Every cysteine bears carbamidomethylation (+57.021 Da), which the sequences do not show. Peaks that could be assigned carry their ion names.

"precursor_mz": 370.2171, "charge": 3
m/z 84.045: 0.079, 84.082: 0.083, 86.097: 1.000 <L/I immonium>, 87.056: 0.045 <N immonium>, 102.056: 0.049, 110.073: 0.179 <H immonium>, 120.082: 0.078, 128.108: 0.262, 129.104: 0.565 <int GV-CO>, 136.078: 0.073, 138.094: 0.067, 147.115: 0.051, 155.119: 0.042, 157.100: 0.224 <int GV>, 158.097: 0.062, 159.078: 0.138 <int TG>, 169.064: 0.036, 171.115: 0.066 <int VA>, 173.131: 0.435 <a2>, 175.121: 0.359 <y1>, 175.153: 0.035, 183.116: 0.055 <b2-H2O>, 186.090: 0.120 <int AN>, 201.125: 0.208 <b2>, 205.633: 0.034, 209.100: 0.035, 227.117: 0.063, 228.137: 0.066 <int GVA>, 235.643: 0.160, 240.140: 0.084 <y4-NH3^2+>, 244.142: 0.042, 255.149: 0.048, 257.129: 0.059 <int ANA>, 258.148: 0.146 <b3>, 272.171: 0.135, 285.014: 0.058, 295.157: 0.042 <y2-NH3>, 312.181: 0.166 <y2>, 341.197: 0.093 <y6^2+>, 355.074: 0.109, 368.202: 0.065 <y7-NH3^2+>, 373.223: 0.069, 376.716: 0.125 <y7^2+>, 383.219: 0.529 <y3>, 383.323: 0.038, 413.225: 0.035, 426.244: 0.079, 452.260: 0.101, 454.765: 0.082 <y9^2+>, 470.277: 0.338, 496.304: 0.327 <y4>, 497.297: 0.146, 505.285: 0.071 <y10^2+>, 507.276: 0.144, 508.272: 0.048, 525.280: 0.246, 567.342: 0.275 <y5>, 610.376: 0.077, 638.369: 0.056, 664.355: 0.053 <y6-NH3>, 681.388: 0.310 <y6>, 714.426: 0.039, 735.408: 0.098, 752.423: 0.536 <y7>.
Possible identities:
  VTGVANALAHR	99%
Modified residues: none
Mass error: +13.1 ppm
Backbone bonds with an ion: 10 of 10
Taxon: Bos taurus
Specificity: one end was not made by the enzyme
Stretches of unproven order: none

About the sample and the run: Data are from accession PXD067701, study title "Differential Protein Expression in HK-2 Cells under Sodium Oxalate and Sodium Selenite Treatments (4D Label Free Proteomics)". The material is from Homo sapiens. Conditions of this sample: strain: HK-2; material: cells; treatment: sodium oxalate. The peptides come from proteins digested with trypsin. Instrument used: Q Exactive. Fragmentation used: HCD.